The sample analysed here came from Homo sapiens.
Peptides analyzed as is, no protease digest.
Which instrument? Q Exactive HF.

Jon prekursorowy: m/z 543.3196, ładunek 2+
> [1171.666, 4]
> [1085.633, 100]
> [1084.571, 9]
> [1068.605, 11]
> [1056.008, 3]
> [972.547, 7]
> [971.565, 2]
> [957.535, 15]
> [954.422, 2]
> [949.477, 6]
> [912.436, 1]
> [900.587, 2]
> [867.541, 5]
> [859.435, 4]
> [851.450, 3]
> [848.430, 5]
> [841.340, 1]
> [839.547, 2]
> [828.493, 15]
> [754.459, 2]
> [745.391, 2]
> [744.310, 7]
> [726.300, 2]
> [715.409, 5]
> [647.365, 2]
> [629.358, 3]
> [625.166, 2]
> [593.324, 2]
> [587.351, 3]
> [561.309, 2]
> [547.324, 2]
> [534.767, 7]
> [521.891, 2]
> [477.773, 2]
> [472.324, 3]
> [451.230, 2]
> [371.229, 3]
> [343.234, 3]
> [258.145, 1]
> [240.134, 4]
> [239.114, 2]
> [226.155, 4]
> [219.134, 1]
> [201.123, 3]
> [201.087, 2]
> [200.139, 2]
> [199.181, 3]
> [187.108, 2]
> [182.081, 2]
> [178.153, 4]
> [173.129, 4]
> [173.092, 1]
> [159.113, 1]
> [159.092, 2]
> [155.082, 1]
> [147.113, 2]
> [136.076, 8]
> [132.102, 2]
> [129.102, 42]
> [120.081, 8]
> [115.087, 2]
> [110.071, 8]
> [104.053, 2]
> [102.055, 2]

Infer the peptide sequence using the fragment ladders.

A precursor at m/z 543.3196 with charge 2+ means a neutral mass of 1084.625 Da.

y series, read from the C-terminus, beginning at water plus a proton (19.018):
y1 132.102: +113.084 = L/I
y(n) 472.324: +340.222 = residues left unassigned
y(n) 587.351: +115.027 = D
y(n) 715.409: +128.058 = Q
y(n) 828.493: +113.084 = L/I
y(n) 957.535: +129.042 = E
MH+ exceeds the last y ion by 128.10, corresponding to K

The b series is read from the N-terminus and starts from a proton (1.007):
b2 258.145: +257.138 = possibly E + K, or R + T (order not shown)
b3 371.229: +113.084 = L/I

So far the sequence reads KELQD[gap 340.222]L, with masses in place of the unread parts. Each L may be isoleucine.

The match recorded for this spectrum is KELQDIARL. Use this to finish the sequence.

- IAR: calculated 340.222, observed 340.222
Peptide mass: 1084.624 Da (calculated).

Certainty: near certain
Identified fragments: 132.102 = y1, 472.324 = y4, 587.351 = y5, 715.409 = y6, 828.493 = y7, 957.535 = y8, 258.145 = b2, 371.229 = b3, 477.773 = b8^2, 240.134 = b2-H2O, 343.234 = a3, 1085.633 = prec, 102.055 = E immonium